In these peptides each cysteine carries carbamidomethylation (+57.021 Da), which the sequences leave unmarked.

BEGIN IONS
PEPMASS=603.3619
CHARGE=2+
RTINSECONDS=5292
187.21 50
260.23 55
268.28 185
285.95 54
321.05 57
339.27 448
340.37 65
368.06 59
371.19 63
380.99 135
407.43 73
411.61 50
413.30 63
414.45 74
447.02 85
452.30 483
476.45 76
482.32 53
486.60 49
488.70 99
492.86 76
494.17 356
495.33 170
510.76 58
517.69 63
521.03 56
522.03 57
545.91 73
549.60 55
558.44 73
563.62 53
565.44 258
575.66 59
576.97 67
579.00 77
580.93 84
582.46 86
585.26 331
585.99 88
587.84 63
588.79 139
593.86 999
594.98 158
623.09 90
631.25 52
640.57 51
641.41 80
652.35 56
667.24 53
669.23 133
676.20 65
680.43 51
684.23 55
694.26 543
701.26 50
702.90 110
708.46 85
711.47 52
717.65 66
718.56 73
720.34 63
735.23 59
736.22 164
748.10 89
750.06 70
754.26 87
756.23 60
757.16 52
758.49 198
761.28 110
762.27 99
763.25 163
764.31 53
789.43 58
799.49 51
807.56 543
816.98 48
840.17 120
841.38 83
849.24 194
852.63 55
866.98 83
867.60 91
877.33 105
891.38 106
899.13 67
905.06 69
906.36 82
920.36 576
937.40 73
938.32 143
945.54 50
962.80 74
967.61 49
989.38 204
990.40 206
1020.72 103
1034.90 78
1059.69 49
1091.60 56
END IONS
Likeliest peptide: EGVIIEILASR[Label:13C(6)] (99%)
Share of listed intensity explained: 37%; Bond coverage: 8 of 10; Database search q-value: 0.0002; Source protein: Annexin A8 (Anxa8, O35640); Location: 113-123; Organism: Mus musculus; Precursor neutral mass: 1204.709 Da
Ion assignments: 187.21 -> b2; 268.28 -> y2; 339.27 -> y3; 371.19 -> a4; 452.30 -> y4; 565.44 -> y5; 593.86 -> precursor-H2O^2; 641.41 -> b6; 694.26 -> y6; 789.43 -> y7-H2O; 807.56 -> y7; 867.60 -> b8; 920.36 -> y8; 1059.69 -> y10-NH3

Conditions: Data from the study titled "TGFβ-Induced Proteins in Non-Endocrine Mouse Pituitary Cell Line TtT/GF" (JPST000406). The material is from Mus musculus. The sample: strain: TtT/GF; material: cultured cells; silac mix: vehicle (light) and TGFβ (heavy); fraction: fraction 3. Digestion enzyme: trypsin. Instrument = LTQ Orbitrap. Expect fragment mass errors of up to 0.5 m/z.